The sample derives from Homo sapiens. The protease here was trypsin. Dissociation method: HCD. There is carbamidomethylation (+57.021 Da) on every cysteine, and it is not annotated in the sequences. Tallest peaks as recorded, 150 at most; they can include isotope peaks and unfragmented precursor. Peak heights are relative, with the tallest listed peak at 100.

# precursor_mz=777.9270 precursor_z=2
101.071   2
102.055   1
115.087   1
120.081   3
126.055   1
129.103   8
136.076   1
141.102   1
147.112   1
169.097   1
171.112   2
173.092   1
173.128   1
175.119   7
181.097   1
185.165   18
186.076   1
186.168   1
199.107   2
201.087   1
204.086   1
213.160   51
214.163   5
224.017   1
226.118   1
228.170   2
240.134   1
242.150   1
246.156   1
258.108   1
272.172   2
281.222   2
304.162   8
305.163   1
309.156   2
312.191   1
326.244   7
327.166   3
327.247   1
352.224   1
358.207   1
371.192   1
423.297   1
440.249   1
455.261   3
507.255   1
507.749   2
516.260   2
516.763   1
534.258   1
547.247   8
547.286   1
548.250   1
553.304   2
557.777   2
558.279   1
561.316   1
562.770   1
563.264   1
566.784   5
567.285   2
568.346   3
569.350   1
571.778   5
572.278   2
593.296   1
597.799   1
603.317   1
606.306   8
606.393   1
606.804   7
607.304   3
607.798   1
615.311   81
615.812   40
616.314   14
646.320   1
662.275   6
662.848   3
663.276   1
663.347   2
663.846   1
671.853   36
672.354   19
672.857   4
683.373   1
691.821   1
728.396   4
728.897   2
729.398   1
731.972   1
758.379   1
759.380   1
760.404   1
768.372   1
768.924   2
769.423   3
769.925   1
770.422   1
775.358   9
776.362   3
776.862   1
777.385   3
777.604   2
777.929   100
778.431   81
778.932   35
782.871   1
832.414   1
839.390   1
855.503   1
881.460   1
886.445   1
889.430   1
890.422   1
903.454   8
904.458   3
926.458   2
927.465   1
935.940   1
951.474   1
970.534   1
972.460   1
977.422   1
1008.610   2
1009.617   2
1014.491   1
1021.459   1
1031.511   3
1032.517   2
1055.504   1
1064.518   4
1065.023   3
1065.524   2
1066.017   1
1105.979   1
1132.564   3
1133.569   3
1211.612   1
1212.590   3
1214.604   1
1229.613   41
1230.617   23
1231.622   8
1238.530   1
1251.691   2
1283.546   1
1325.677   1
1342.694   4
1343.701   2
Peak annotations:
imm(Q)	101.071
imm(E)	102.055
internal PT-28	171.112
y1	175.119
internal PT-18	181.097
a2	185.165
a2 13C	186.168
internal PT	199.107
b2	213.160
b2 13C	214.163
y2	304.162
y2 13C	305.163
internal PTQ-18	309.156
internal LPT	312.191
b3	326.244
internal PTQ	327.166
b3 13C	327.247
internal TQK	358.207
b4	423.297
internal LPTQ	440.249
internal PTQK	455.261
y8-18^2	507.255
y8-17^2	507.749
y8^2	516.260
y8^2 13C	516.763
y4	547.247
y4 13C	548.250
y9-18^2	557.777
y9-18^2 13C	558.279
y9^2	566.784
y9^2 13C	567.285
internal PTQKI	568.346
internal PTQKI 13C	569.350
y10-18^2	606.306
y10-18^2 13C	606.804
y10-18^2 13C2	607.304
y10^2	615.311
y10^2 13C	615.812
y10^2 13C2	616.314
y5	662.275
y11-18^2	662.848
y5 13C	663.276
y11-18^2 13C	663.347
y11-18^2 13C2	663.846
y11^2	671.853
y11^2 13C	672.354
y11^2 13C2	672.857
internal PTQKID	683.373
y12^2	728.396
y12^2 13C	728.897
y12^2 13C2	729.398
parent-18^2	768.924
parent-17^2	769.423
parent-17^2 13C	769.925
parent-17^2 13C2	770.422
y6	775.358
y6 13C	776.362
parent^2	777.929
parent^2 13C	778.431
parent^2 13C2	778.932
y7	903.454
y7 13C	904.458
b9	1008.610
b9 13C	1009.617
y8-17	1014.491
y8	1031.511
y8 13C	1032.517
y9	1132.564
y9 13C	1133.569
y10-18	1211.612
y10-17	1212.590
y10	1229.613
y10 13C	1230.617
y10 13C2	1231.622
b11	1251.691
y11-17	1325.677
y11	1342.694
y11 13C	1343.701
Best hit: VLLPTQKIDNEER (confident)
PTMs: none
Precursor mass error: -1.2 ppm
Explained intensity: 90%
Cleavages seen: 11 of 12
Order not shown by the fragments: N10-E11